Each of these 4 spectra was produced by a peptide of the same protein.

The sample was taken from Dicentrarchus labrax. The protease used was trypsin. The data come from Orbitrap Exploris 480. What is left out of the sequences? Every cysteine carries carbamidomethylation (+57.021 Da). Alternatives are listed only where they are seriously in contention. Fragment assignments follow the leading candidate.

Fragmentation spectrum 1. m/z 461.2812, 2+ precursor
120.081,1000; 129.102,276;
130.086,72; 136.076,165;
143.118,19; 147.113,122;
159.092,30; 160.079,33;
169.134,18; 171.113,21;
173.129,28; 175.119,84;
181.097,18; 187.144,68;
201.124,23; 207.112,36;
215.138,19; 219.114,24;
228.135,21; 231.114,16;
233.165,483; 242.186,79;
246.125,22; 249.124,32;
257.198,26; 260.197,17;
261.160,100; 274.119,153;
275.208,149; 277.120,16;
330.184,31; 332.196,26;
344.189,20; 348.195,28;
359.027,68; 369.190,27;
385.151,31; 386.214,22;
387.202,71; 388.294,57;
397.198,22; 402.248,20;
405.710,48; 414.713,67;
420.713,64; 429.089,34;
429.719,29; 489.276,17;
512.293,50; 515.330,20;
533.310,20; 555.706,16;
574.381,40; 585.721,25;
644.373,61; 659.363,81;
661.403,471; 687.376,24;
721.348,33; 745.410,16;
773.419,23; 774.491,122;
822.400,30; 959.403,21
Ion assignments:
immonium F 120.081
y(1)-18 129.102
y(1)-17 130.086
y(1) 147.113
immonium W 159.092
internal-LS-28 173.129
internal-LS 201.124
a(2) 233.165
internal-IK 242.186
internal-SW-28 246.125
y(2)-18 257.198
b(2) 261.160
internal-SW 274.119
y(2) 275.208
b(3)-18 330.184
b(3) 348.195
internal-LSW-18 369.190
internal-LSW 387.202
y(3) 388.294
y(4) 574.381
y(5)-17 644.373
y(5) 661.403
y(6) 774.491
Assignment: FLSWIKK
Confidence: very high, 99%

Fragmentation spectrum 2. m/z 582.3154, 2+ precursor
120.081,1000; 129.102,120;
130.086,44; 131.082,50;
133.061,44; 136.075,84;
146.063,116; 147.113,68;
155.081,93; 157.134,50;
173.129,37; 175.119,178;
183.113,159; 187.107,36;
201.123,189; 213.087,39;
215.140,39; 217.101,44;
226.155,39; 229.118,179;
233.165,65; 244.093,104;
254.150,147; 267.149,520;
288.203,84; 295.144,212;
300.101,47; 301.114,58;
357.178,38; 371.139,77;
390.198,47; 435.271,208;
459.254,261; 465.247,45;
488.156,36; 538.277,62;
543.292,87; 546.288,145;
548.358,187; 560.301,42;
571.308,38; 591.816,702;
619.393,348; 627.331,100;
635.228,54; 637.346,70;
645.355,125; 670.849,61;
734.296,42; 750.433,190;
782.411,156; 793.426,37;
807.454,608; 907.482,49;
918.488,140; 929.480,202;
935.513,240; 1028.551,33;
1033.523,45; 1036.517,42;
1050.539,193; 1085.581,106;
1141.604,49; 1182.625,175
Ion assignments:
immonium F 120.081
y(1) 175.119
a(2) 201.123
b(2) 229.118
internal-DQ 244.093
y(2) 288.203
internal-DQG 301.114
b(3) 357.178
y(3) 435.271
y(4) 548.358
y(5) 619.393
y(6) 750.433
y(7) 807.454
y(8)-17 918.488
y(8) 935.513
y(9)-17 1033.523
y(9) 1050.539
Assignment: LDQGMALFIR
Confidence: very high, 99%
Likely interfering peptide: FFISAPGVFHVGVNEK (3+, m/z 583.31): y(1) 147.113, b(2) 295.144, y(3) 390.198, y(5) 546.288, y(6) 645.355, y(7) 782.411, y(8) 929.480, y(9) 1028.551, y(10) 1085.581, y(11) 1182.625

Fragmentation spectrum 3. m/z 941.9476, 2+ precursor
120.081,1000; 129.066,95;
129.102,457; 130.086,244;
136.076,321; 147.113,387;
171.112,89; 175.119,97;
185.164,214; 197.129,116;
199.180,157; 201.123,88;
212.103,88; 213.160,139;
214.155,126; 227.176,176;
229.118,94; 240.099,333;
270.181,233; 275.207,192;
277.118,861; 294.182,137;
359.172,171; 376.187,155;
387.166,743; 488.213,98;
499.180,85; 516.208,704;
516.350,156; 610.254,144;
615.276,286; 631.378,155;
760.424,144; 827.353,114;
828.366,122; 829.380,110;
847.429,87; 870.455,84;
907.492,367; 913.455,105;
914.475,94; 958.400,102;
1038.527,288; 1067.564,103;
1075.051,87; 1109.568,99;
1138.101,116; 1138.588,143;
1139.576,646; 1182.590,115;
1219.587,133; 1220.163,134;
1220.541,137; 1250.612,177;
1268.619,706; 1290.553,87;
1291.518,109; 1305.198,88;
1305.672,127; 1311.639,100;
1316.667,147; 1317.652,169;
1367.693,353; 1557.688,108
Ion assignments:
immonium F 120.081
y(1)-18 129.102
y(1)-17 130.086
y(1) 147.113
internal-EV-28 201.123
a(2) 212.103
internal-EV 229.118
b(2) 240.099
y(2) 275.207
internal-FE 277.118
a(3) 359.172
internal-FEV 376.187
b(3) 387.166
a(4) 488.213
b(4)-17 499.180
b(4) 516.208
y(4) 516.350
b(5) 615.276
y(5) 631.378
y(6) 760.424
b(7)-18 827.353
y(7) 907.492
b(8)-18 958.400
y(8) 1038.527
y(9) 1139.576
y(10)-18 1250.612
y(10) 1268.619
y(11) 1367.693
Assignment: (-17.03)-QQFEVETMFEDQIKK
Confidence: very high, 99%

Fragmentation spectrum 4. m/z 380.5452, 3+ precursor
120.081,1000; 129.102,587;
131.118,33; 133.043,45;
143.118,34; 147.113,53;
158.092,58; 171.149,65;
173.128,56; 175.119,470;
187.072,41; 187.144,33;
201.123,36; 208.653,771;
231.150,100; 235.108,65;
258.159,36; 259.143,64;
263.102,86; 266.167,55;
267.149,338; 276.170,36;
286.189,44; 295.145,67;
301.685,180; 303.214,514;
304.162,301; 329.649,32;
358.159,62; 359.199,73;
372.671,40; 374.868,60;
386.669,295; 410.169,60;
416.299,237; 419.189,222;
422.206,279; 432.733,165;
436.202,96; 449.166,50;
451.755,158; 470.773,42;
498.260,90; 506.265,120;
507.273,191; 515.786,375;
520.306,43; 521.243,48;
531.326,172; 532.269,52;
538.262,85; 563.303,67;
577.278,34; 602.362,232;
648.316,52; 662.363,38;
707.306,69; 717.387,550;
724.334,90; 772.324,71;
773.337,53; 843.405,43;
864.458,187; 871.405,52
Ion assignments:
immonium F 120.081
y(1)-17 158.092
y(1) 175.119
internal-DA 187.072
y(3)(2+) 208.653
internal-FD-28 235.108
b(2)-18 258.159
b(2)-17 259.143
internal-FD 263.102
y(4)(2+) 266.167
internal-FF-28 267.149
b(2) 276.170
y(2)-17 286.189
internal-FF 295.145
y(5)(2+) 301.685
y(2) 303.214
y(6)(2+) 359.199
precursor-17(3+) 374.868
internal-FFD 410.169
y(3) 416.299
y(7)(2+) 432.733
internal-FDAD 449.166
y(8)(2+) 506.265
b(4)-17 521.243
y(4) 531.326
b(4) 538.262
y(5) 602.362
b(6)-17 707.306
y(6) 717.387
b(6) 724.334
y(7) 864.458
Assignment: KFFDADIKR
Confidence: very high, 99%

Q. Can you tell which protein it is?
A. Serpin peptidase inhibitor, clade A (alpha-1 antiproteinase, antitrypsin), member 10b (serpina10b, A0A8C4EM21).

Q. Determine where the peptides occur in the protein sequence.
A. LDQGMALFIR (145-154), QQFEVETMFEDQIKK (155-169), KFFDADIKR (169-177), FLSWIKK (306-312).

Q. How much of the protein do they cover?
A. Of the 428 residues in the protein, the peptides cover 40, or 9%.